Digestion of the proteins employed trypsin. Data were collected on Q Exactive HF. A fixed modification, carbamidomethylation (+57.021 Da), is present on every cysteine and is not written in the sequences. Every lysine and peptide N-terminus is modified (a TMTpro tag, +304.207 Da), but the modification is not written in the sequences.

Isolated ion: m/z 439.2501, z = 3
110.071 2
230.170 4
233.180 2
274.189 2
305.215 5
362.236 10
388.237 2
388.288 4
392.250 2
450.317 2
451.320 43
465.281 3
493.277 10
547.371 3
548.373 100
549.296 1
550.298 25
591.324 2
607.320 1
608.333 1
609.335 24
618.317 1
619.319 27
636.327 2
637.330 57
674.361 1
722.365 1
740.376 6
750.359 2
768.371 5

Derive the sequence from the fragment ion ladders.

The precursor's neutral mass is 1314.728 Da, given m/z 439.2501 and charge 3+.

b series, read from the N-terminus, beginning at a proton (1.007):
b1 362.236: +361.229 = G with the terminal +304.21
b2 493.277: +131.041 = M
b3 550.298: +57.021 = G
b4 637.330: +87.032 = S
b5 768.371: +131.041 = M
Between the last b ion and the whole peptide (MH+ - H2O): 529.35 = a gap that could be K(+304.21) + P

Result: GMGSM{529.35}, incomplete where a mass is shown.

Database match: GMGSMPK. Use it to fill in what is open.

The gap of 529.35 is PK(tmtpro), calculated 529.355.
Total: 1314.729 Da calculated, 1314.728 Da from the precursor.

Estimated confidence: 0.99
Peak assignments: 305.215 (tag ion) | 362.236 (b1) | 451.320 (y1) | 465.281 (a2) | 493.277 (b2) | 548.373 (y2) | 550.298 (b3) | 609.335 (a4) | 619.319 (b4-H2O) | 637.330 (b4) | 740.376 (a5) | 750.359 (b5-H2O) | 768.371 (b5)